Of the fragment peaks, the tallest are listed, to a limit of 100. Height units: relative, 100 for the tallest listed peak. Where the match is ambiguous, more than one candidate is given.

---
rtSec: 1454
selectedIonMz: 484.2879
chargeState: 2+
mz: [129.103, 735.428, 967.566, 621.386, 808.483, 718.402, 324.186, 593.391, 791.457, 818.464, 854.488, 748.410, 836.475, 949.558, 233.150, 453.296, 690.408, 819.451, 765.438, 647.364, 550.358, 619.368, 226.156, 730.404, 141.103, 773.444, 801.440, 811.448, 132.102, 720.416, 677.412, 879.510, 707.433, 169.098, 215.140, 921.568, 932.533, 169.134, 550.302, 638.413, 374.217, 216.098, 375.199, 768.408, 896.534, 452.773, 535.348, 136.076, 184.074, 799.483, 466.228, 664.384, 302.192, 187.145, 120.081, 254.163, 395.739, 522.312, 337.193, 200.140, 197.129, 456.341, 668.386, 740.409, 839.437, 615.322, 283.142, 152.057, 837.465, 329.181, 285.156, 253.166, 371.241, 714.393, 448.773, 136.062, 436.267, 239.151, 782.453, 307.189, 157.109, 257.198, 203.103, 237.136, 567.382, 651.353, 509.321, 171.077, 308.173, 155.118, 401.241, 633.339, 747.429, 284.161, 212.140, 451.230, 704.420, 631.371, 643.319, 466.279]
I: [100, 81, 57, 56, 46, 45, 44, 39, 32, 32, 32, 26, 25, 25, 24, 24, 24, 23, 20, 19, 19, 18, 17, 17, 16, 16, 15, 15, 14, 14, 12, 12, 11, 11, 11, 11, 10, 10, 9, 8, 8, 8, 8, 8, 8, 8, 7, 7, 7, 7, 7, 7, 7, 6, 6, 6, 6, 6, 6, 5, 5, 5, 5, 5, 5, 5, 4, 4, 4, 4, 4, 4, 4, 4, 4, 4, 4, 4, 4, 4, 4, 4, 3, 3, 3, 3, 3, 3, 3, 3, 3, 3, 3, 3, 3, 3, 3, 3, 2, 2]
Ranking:
1. APRKPANTL 99%
Mods: none
Share of listed intensity explained: 43%
Cleavages seen: 6 of 8
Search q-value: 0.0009
Species: Homo sapiens
Precursor neutral mass: 966.561 Da
Assignments:
132.102 → y(1)
233.150 → y(2)
799.483 → y(7)
896.534 → y(8)
448.773 → y(8)++
169.098 → b(2)
453.296 → b(4)
621.386 → b(6)
735.428 → b(7)
836.475 → b(8)
215.140 → y(2)-H2O
329.181 → y(3)-H2O
782.453 → y(7)-NH3
879.510 → y(8)-NH3
307.189 → b(3)-H2O
308.173 → b(3)-NH3
436.267 → b(4)-NH3
302.192 → b(6)-H2O++
718.402 → b(7)-NH3
818.464 → b(8)-H2O
819.451 → b(8)-NH3
141.103 → a(2)
593.391 → a(6)
707.433 → a(7)
808.483 → a(8)
967.566 → parent
283.142 → internal PAN

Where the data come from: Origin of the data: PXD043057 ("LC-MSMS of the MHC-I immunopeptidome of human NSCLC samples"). Origin (species): Homo sapiens. Sample conditions: material: lung tumor tissue; clinical group: non-small cell lung carcinoma; extract: MHC class I immunoprecipitation (W6/32), eluted peptides. A protease was not used on the sample before the peptides were measured. Instrument used: orbitrap.